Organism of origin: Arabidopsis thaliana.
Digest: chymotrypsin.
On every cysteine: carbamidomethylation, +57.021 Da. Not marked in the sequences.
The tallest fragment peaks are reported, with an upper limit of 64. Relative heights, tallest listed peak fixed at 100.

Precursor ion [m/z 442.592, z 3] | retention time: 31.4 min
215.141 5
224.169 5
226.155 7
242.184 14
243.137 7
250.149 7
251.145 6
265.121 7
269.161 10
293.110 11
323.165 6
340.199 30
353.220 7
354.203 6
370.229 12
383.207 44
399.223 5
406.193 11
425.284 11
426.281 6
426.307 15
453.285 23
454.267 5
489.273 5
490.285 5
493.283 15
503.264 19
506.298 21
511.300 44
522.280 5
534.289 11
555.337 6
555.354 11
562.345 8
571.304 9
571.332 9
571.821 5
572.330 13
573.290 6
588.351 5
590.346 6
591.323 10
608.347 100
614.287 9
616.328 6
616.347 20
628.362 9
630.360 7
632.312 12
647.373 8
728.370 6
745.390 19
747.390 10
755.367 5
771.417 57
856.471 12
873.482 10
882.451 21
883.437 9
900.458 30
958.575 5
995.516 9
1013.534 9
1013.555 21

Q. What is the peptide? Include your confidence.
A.
1. ALKIEYPKNIH 99%

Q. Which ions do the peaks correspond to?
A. y2 = 269.161, y3 = 383.207, y4 = 511.300, y5 = 608.347, y6 = 771.417, y7 = 900.458, y8 = 1013.534, y9++ = 571.332, b4 = 426.307, b5 = 555.354, y5-NH3 = 591.323, y7-H2O = 882.451, y7-NH3 = 883.437, y8-H2O = 995.516, IE-CO internal = 215.141, PK internal = 226.155, IE internal = 243.137, PKN internal = 340.199, PKNI internal = 453.285, YPKN internal = 503.264, KIEY internal = 534.289

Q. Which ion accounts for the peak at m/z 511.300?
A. The signal at m/z 511.300 corresponds to y4, namely the last 4 residues (KNIH), charge 1+.